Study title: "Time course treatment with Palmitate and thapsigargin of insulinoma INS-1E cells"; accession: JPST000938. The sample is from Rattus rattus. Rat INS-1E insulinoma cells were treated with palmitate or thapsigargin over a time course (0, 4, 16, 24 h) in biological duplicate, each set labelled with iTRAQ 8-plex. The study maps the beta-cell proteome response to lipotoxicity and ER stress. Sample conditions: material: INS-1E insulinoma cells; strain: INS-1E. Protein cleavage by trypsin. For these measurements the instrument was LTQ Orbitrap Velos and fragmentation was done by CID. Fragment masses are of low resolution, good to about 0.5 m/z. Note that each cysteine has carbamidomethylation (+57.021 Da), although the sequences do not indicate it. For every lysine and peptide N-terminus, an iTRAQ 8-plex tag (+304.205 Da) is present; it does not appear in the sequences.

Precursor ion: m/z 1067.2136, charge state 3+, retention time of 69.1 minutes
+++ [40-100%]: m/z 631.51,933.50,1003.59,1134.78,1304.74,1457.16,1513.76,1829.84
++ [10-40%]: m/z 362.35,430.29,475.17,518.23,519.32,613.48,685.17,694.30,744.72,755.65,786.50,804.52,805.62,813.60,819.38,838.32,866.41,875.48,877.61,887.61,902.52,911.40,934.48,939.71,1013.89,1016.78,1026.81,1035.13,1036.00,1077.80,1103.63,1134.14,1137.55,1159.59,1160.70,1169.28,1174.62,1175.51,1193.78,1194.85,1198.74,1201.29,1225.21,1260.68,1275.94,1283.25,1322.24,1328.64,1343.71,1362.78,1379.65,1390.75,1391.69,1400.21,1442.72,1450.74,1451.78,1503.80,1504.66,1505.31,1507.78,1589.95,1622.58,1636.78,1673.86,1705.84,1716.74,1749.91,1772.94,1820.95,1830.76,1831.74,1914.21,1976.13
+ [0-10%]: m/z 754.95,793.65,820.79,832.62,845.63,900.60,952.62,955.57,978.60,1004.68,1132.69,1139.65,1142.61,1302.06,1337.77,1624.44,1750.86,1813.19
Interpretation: LESGVQFQNEAEIAGYILECENLLR, probability 0.90
PTMs: only the fixed ones
Molecular formula: C133[13C]7H223N36[15N]O46S
Theoretical neutral mass: 3198.6174 Da
Precursor error: +0.5 ppm
Protein: Dystonin (Dst, A0A8I5ZQD4)
Residues: 596-620
Neutral mass: 3198.619 Da
Order not shown by the fragments: L1-Q8, N9-A11, C20-N22
Fragment assignments: a2+ 519.32 | y6+ 804.52 | b12++ 819.38 | b13-H2O++ 866.41 | b13++ 875.48 | b6-H2O+ 900.60 | y7+ 933.50 | y7+ 13C 934.48 | b15++ 939.71 | b17++ 1077.80 | b18++ 1134.14 | y9-NH3+ 1142.61 | y9+ 1159.59 | y9+ 13C 1160.70 | b8+ 1193.78 | b8+ 13C 1194.85 | b19++ 1198.74 | y11+ 1379.65 | b22++ 1400.21 | y12+ 1450.74 | y12+ 13C 1451.78 | b23++ 1457.16 | b11+ 1507.78 | b24++ 1513.76 | b12+ 1636.78 | b13+ 1749.91 | b13+ 13C 1750.86 | b14+ 1820.95